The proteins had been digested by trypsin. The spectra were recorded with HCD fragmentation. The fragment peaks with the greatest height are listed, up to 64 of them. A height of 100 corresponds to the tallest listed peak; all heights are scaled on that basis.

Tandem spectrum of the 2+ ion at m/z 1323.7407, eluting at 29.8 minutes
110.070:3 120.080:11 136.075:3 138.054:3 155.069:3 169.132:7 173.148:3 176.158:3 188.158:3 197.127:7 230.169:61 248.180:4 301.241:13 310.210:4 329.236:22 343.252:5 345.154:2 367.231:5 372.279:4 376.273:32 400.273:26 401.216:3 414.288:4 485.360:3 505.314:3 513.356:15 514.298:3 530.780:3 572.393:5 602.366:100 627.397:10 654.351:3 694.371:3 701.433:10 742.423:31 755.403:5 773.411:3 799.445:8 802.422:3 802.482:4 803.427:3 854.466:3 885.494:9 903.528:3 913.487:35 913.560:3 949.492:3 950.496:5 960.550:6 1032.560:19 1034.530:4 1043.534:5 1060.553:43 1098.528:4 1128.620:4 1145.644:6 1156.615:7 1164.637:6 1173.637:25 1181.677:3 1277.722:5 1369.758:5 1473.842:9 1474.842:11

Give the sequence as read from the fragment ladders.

The precursor sits at m/z 1323.7407 with charge 2+, so the neutral mass is 2645.467 Da.

Take water plus a proton (19.018) as the start and read the y series from the C-terminus:
y1 376.273: +357.255 = K(+229.16)
y2 505.314: +129.041 = E
y3 602.366: +97.052 = P
y4 701.433: +99.067 = V
y5 802.482: +101.049 = T
y6 903.528: +101.046 = T
y7 960.550: +57.022 = G
y9 1164.637: +204.087 = a gap (could be F + G, in either order)
y10 1277.722: +113.085 = L/I
y12 1473.842: +196.120 = a gap (could be P + V, in either order)
The gap from the last y ion to the whole peptide (MH+) is 1172.63, which corresponds to residues left unassigned

The b ladder begins at 1.007 (a proton) and is read from the N-terminus:
b1 329.236: +328.229 = V with the terminal +229.16
b2 400.273: +71.037 = A
b3 513.356: +113.083 = L/I
b4 627.397: +114.041 = N
b5 742.423: +115.026 = D
b6 799.445: +57.022 = G
b7 913.487: +114.042 = N
b8 1060.553: +147.066 = F
b9 1173.637: +113.084 = L/I
b11 1369.758: +196.121 = a gap (could be P + V, in either order)

So far the sequence reads [TMT6plex]-VALNDGNFL[196.121]L[204.087]GTTVPEK[TMT6plex], with masses in place of the unread parts. Leu and Ile weigh the same, so both are written L.

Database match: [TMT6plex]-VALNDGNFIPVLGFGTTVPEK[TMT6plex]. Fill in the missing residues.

- PV: calculated 196.121, observed 196.121
- GF: calculated 204.090, observed 204.087
Its calculated mass is 2645.483 Da, and the precursor gives 2645.467.

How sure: 99%
Fragment matches: y1 = 376.273 | y2 = 505.314 | y3 = 602.366 | y4 = 701.433 | y5 = 802.482 | y6 = 903.528 | y7 = 960.550 | y9 = 1164.637 | y10 = 1277.722 | y12 = 1473.842 | b1 = 329.236 | b2 = 400.273 | b3 = 513.356 | b4 = 627.397 | b5 = 742.423 | b6 = 799.445 | b7 = 913.487 | b8 = 1060.553 | b9 = 1173.637 | b11 = 1369.758 | b8-NH3 = 1043.534 | b9-NH3 = 1156.615 | a1 = 301.241 | a2 = 372.279 | a3 = 485.360 | a7 = 885.494 | a8 = 1032.560 | a9 = 1145.644 | internal-PV-CO = 169.132 | internal-PV = 197.127 | internal-IPV = 310.210 | internal-PVLG = 367.231 | internal-PVLGF = 514.298 | immonium F = 120.080 | cleaved tag = 230.169 | y12 isotope = 1474.842